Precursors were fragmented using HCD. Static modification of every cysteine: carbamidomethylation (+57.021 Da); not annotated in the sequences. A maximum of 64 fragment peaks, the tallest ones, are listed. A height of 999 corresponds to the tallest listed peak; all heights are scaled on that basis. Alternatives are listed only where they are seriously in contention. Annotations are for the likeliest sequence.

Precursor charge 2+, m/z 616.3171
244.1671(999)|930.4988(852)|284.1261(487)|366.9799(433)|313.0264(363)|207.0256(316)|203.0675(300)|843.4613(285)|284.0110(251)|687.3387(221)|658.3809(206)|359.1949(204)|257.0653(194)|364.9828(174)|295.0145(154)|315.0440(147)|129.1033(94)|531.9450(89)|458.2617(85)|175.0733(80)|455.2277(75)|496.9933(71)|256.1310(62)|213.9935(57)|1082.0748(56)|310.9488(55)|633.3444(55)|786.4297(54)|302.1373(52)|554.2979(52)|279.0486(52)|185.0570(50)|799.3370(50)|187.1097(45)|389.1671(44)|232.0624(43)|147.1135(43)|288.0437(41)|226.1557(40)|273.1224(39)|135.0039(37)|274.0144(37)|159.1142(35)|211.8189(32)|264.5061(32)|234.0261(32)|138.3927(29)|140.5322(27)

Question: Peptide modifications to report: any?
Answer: Modifications to report: none.

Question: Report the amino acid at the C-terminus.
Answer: Lysine (K).

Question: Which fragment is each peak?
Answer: y_1 +K at 147.1135 | y_2 +P at 244.1671 | y_3 +D at 359.1949 | y_4 +V at 458.2617 | y_6 +TV at 658.3809 | y_8 +GQ at 843.4613 | y_9 +S at 930.4988 | b_2 +DS at 203.0675 | b_3 +V at 302.1373 | b_4 +S at 389.1671 | y_1-H2O at 129.1033 | y_2-H2O at 226.1557 | b_2-H2O at 185.0570 | b_3-H2O at 284.1261 | a_2 at 175.0733 | int SV-CO at 159.1142 | int SV at 187.1097 | int SGQ at 273.1224

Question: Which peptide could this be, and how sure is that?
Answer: {"DSVSGQTVVDPK": 0.99}

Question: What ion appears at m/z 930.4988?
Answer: Peak m/z 930.4988 -> y_9: the last 9 residues (SGQTVVDPK), charge 1+.

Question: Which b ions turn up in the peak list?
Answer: b2, b3 and b4.

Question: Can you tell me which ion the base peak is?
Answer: The peak at m/z 244.1671 belongs to y_2, i.e. the last 2 residues (PK), charge 1+.